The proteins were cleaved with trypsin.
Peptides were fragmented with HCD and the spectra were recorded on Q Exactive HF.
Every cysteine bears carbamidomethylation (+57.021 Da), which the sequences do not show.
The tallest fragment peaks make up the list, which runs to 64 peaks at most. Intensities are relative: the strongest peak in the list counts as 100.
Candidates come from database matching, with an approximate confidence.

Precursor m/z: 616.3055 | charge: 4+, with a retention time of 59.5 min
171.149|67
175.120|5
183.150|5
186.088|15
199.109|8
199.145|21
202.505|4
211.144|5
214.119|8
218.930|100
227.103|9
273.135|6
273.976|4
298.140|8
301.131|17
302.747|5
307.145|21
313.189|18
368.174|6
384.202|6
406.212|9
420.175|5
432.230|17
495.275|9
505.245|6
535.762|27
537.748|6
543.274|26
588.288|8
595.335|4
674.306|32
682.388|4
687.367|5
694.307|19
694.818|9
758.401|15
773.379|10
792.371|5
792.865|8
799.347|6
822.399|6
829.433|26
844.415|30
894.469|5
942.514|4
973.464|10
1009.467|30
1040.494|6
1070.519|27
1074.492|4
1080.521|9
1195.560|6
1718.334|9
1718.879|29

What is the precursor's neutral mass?
The value is 2461.193 Da, the product of (m/z − 1.00728) and 4.

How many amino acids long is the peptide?
22 amino acid residues.

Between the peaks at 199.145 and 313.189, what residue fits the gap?
The spacing of 114.044 matches asparagine (N), whose residue mass is 114.043.

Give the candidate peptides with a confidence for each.
1. VVNAPIFHVNADDPEAVMHVCK [high, 99%]

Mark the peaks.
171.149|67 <a2>
175.120|5 <unknown>
183.150|5 <unknown>
186.088|15 <unknown>
199.109|8 <unknown>
199.145|21 <b2>
202.505|4 <unknown>
211.144|5 <unknown>
214.119|8 <unknown>
218.930|100 <unknown>
227.103|9 <unknown>
273.135|6 <unknown>
273.976|4 <unknown>
298.140|8 <int PEA>
301.131|17 <unknown>
302.747|5 <unknown>
307.145|21 <y2>
313.189|18 <b3>
368.174|6 <int VMH>
384.202|6 <int FHV>
406.212|9 <y3>
420.175|5 <unknown>
432.230|17 <unknown>
495.275|9 <int PIFH>
505.245|6 <unknown>
535.762|27 <y9++>
537.748|6 <unknown>
543.274|26 <y4>
588.288|8 <unknown>
595.335|4 <unknown>
674.306|32 <unknown>
682.388|4 <unknown>
687.367|5 <unknown>
694.307|19 <unknown>
694.818|9 <unknown>
758.401|15 <unknown>
773.379|10 <y6>
792.371|5 <unknown>
792.865|8 <y14++>
799.347|6 <unknown>
822.399|6 <unknown>
829.433|26 <unknown>
844.415|30 <y7>
894.469|5 <unknown>
942.514|4 <unknown>
973.464|10 <y8>
1009.467|30 <unknown>
1040.494|6 <unknown>
1070.519|27 <y9>
1074.492|4 <unknown>
1080.521|9 <unknown>
1195.560|6 <unknown>
1718.334|9 <unknown>
1718.879|29 <unknown>
Looks chimeric with: HYHAAIEHDPTDITFYNNIAAVHFER, charge 5, m/z 617.10; its peaks: 175.120: y1 | 301.131: b2 | 588.288: y4 | 758.401: y6 | 829.433: y7 | 942.514: y8